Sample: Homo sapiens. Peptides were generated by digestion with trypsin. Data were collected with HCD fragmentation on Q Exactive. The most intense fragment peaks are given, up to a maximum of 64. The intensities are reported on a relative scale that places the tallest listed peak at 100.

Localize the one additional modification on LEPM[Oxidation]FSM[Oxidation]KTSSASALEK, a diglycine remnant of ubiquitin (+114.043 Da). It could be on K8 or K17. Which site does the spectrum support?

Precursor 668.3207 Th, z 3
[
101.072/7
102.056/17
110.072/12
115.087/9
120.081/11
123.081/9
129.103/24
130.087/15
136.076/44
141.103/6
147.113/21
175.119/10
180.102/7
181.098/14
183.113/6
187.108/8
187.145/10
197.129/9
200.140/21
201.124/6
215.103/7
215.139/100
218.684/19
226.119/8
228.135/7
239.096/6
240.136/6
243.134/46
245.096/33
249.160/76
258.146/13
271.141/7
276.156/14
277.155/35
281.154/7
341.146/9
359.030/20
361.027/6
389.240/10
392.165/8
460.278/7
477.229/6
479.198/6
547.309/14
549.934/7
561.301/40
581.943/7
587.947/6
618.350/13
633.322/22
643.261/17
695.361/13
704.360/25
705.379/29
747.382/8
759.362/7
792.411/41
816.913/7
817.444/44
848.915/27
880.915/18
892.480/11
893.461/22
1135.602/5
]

It is on K8, making the peptide LEPM[Oxidation]FSM[Oxidation]K[GG]TSSASALEK. y7 at 705.379, y8 at 792.411 and y9 at 893.461: consistent with K8, not with K17.

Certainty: 99%
Assignments: 102.06 = E immonium; 120.08 = F immonium; 129.10 = y1-18; 130.09 = y1-17; 147.11 = y1; 215.14 = a2; 243.13 = b2; 258.15 = y2-18; 276.16 = y2; 389.24 = y3; 392.17 = int(PM[Oxidation]F); 460.28 = y4; 479.20 = int(PM[Oxidation]FS); 547.31 = y5; 618.35 = y6; 705.38 = y7; 792.41 = y8; 848.92 = y15-64^2+; 880.92 = y15^2+; 893.46 = y9; 1135.60 = y10